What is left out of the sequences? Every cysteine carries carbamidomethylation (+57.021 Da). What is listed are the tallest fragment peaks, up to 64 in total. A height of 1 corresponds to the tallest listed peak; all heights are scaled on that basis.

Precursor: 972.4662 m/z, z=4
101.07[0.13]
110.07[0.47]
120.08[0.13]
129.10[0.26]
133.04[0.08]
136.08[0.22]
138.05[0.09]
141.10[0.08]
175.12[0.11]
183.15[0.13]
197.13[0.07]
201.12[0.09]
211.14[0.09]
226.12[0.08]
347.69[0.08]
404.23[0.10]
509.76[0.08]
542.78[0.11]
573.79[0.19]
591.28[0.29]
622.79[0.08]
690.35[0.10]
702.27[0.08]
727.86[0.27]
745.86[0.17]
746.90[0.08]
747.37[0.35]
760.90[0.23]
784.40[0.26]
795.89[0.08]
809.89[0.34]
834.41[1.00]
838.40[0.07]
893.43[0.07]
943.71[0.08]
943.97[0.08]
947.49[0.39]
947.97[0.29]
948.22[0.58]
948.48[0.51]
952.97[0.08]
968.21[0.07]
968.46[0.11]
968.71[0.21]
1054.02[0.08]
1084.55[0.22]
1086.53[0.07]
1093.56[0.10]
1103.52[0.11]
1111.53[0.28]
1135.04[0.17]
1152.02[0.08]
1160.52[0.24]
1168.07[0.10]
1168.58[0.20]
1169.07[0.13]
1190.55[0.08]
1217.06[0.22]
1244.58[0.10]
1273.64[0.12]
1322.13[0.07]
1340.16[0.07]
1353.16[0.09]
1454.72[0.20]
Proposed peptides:
* (ac)-AAQRRS(ph)LLQSEQQPSWTDDLPLCHLSGVGSASNR | confident
Mods: acetylation on the N-terminus and phosphorylation on S6
Elemental formula: C159H257N52O58PS
Precursor mass error: +3.6 ppm
Cleavages seen: 14 of 33
From protein: TGF-beta-activated kinase 1 and MAP3K7-binding protein 1 (TAB1, Q15750)
Protein positions: 2-35
Taxon: Homo sapiens
Stretches of unproven order: A1-L8, S10-Q12, P14-D19, P21-L22, G29-N33
Labelled peaks:
Q immonium: 101.07
H immonium: 110.07
C(cam) immonium: 133.04
y1: 175.12
internal-LP-CO: 183.15
internal-LS: 201.12
internal-LP: 211.14
internal-QP: 226.12
b6-H3PO4++: 347.69
b7-H3PO4++: 404.23
b8++: 509.76
y11++: 542.78
b9++: 573.79
y6: 591.28
y12++: 622.79
y7: 690.35
internal-PSWTDD: 702.27
y14++: 727.86
b12++: 745.86
y8: 747.37
b13-H3PO4++: 760.90
y15++: 784.40
b13++: 809.89
y9: 834.41
y10: 947.49
precursor-H3PO4++++: 947.97
precursor-H3PO4++++ M+1: 948.22
precursor-H3PO4++++ M+2: 948.48
precursor-NH3++++: 968.21
precursor-NH3++++ M+1: 968.46
precursor-NH3++++ M+2: 968.71
b18-H3PO4++: 1054.02
y11: 1084.55
b19-H3PO4++: 1111.53
y21++: 1135.04
b19++: 1160.52
b20-H3PO4++: 1168.07
b20-H3PO4++ M+1: 1168.58
b20-H3PO4++ M+2: 1169.07
y22-NH3++: 1190.55
b20++: 1217.06
y12: 1244.58
b22++: 1322.13
b23-H3PO4++: 1353.16
y14: 1454.72

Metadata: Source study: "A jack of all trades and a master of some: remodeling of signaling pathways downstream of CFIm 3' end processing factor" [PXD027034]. Sample organism: Homo sapiens. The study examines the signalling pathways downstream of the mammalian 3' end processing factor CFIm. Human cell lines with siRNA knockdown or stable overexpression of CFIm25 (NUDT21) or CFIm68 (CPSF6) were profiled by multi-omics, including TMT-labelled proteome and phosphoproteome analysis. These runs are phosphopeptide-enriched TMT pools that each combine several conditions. Recorded for this sample: material: cultured cells (cell line). Measured on Q Exactive HF.